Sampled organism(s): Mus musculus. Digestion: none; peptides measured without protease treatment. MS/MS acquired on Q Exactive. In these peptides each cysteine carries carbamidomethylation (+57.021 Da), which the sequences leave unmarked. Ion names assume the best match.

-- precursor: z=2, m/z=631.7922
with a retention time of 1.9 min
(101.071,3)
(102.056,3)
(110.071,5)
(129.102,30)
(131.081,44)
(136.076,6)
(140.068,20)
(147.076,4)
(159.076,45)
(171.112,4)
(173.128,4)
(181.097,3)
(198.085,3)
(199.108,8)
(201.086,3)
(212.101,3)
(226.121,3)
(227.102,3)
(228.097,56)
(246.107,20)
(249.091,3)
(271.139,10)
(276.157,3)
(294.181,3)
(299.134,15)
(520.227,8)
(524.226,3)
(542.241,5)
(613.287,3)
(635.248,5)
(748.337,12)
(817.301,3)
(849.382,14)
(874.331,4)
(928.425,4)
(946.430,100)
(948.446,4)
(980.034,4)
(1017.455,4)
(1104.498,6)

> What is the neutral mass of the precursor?
The value is 1261.570 Da, the product of (m/z − 1.00728) and 2.

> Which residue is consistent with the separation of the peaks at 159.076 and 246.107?
The gap comes to 87.031. The residue that fits is serine (S), residue mass 87.032.

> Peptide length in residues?
The peptide has 12 residues.

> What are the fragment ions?
- 276.157: y2 +EK
- 520.227: y4 +DE
- 635.248: y5 +D
- 748.337: y6 +L
- 849.382: y7 +T
- 946.430: y8 +P
- 1017.455: y9 +A
- 1104.498: y10 +S
- 159.076: b2 +SA
- 246.107: b3 +S
- 129.102: y1-H2O
- 928.425: y8-H2O
- 228.097: b3-H2O
- 299.134: b4-H2O
- 131.081: a2
- 171.112: int. PT-CO
- 181.097: int. PT-H2O
- 199.108: int. PT
- 542.241: int. PTLDD
- 102.056: Imm-E

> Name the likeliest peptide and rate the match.
SASAPTLDDEEK
Probability: 99%

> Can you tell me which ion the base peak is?
m/z 946.430 represents y8, namely the last 8 residues (PTLDDEEK), charge 1+.

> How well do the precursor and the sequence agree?
A theoretical m/z of 631.7910 puts the error at +1.9 ppm.

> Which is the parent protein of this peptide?
Marginal zone B- and B1-cell-specific protein (Mzb1, Q9D8I1), residues 27 to 38.